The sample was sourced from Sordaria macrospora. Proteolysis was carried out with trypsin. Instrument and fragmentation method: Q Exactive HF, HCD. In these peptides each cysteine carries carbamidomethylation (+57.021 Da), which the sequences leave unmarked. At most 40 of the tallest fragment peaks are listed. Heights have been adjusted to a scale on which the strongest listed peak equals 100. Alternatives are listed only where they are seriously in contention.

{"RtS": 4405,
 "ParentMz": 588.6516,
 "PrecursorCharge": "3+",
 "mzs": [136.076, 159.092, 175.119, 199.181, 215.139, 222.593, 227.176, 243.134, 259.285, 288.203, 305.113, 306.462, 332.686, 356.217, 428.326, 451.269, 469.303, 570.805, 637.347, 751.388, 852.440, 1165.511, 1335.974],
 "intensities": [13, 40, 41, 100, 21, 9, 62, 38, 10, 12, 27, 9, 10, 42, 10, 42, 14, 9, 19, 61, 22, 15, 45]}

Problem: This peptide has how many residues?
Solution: The peptide has 14 residues.

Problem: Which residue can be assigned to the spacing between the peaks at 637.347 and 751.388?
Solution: The spacing of 114.041 matches asparagine (N), whose residue mass is 114.043.

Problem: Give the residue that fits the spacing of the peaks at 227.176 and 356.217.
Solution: Between the peaks lies a gap of 129.041, matching glutamate (E), for which the residue mass is 129.043.

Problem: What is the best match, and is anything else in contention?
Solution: LLELIDNTTNWYIR - 0.99

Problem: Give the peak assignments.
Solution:
136.076,imm Y
159.092,imm W
175.119,y1+
199.181,a2+
215.139,internal LE-CO
227.176,b2+
243.134,internal LE
288.203,y2+
356.217,b3+
451.269,y3+
469.303,b4+
637.347,y4+
751.388,y5+
852.440,y6+
1165.511,y9-NH3+

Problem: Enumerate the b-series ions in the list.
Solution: b2, b3 and b4.

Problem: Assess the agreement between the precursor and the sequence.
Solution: Since the calculated m/z is 588.6491, the error works out to +4.3 ppm.

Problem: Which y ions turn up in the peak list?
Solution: y1, y2, y3, y4, y5 and y6.

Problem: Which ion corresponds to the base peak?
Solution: m/z 199.181 is a2+: the first 2 residues (LL), charge 1+, minus CO.